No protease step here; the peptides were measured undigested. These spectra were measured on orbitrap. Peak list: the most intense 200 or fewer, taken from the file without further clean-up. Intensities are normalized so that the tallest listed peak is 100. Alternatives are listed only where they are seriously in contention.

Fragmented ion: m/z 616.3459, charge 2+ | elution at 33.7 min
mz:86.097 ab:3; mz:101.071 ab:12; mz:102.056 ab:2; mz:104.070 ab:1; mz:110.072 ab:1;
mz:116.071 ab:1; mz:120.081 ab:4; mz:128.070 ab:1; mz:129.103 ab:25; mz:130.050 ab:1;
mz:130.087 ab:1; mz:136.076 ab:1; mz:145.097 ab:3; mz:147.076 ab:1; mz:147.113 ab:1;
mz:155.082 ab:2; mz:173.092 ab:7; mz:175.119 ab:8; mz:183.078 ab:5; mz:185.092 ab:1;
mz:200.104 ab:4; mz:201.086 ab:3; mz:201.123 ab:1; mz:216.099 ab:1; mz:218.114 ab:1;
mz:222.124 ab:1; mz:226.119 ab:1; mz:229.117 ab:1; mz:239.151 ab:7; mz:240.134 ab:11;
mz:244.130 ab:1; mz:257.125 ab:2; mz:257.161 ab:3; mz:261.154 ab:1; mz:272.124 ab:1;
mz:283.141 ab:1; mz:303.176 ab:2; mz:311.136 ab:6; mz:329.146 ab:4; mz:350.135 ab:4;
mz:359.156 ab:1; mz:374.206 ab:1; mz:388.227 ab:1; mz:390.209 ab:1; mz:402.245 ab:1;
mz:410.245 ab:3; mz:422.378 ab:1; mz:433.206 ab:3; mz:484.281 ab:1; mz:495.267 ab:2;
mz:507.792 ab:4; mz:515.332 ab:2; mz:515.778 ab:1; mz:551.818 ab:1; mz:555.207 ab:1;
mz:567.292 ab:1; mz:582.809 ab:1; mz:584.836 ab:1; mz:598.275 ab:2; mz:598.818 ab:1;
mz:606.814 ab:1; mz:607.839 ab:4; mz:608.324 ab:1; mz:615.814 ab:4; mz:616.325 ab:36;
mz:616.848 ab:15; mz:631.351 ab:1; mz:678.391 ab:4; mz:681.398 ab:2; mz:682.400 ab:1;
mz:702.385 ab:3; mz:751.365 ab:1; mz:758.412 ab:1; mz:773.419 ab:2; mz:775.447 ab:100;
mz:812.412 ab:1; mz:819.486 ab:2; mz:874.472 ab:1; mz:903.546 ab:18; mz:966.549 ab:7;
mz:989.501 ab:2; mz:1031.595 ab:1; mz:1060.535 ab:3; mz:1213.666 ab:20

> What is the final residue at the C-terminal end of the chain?
Arginine, symbol R.

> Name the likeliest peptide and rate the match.
EAQKPYLVQR
Estimated probability: 99%
Other candidates: none in contention

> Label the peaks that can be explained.
y6+ = 775.447, y7+ = 903.546, imm Q = 101.071, y1+ = 175.119, a2+ = 173.092, b3-H2O+ = 311.136, b2-H2O+ = 183.078, internal AQ = 200.104, precursor-NH3++ = 607.839, y5+ = 678.391, b3+ = 329.146, y8-NH3++ = 507.792, imm L/I = 86.097, b2+ = 201.086, internal QK = 257.161, y2+ = 303.176, a1+ = 102.056, y4+ = 515.332, y3+ = 402.245, y6-NH3+ = 758.412, y8+ = 1031.595, y9++ = 551.818, y6++ = 388.227, imm Y = 136.076, internal PYL = 374.206

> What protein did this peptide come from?
TATA-binding protein-associated factor 172 (BTAF1, O14981), residues 1015 to 1024.

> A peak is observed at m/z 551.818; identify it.
m/z 551.818 is due to y9++, that is, the last 9 residues (AQKPYLVQR), charge 2+.

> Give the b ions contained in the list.
b2 and b3.

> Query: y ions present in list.
y1, y2, y3, y4, y5, y6, y7, y8 and y9.